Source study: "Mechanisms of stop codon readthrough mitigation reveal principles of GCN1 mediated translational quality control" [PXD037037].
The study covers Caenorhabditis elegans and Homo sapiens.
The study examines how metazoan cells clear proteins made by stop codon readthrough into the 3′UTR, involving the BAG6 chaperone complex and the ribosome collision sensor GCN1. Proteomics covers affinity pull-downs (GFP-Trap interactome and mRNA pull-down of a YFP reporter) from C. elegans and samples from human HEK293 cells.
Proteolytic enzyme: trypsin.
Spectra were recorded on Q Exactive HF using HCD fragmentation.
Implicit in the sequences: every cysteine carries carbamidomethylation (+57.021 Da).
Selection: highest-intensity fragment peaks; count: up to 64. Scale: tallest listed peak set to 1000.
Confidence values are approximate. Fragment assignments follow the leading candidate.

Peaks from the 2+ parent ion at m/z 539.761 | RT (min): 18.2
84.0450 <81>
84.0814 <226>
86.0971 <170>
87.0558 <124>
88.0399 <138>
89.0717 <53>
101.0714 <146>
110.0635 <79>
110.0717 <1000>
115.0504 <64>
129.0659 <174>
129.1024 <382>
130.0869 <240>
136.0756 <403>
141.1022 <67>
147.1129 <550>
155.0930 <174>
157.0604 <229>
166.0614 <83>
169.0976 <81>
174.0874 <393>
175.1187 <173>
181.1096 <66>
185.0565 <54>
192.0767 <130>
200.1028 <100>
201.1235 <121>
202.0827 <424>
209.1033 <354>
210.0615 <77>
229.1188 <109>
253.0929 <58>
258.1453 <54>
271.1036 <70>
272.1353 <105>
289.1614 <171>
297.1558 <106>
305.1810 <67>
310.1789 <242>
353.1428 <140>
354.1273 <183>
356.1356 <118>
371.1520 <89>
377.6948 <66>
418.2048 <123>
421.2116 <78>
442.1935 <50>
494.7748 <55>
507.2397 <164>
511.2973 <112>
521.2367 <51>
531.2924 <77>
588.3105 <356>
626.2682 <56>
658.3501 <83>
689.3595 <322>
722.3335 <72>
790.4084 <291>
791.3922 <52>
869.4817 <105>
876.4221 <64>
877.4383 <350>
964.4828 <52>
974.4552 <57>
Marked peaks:
175.12 → y1
289.16 → y2
418.20 → y3
531.29 → y4
588.31 → y5
689.36 → y6
790.41 → y7
877.44 → y8
202.08 → b2
272.14 → y2-NH3
185.06 → b2-NH3
271.10 → b3-H2O
87.06 → a1
174.09 → a2
84.05 → immonium E-H2O
86.10 → immonium L/I
Ranked matches:
  NSSTTGLENR: 99%
Mods: none; Elemental formula: C41H71N15O19; Residues whose order the peaks leave open: N1-S2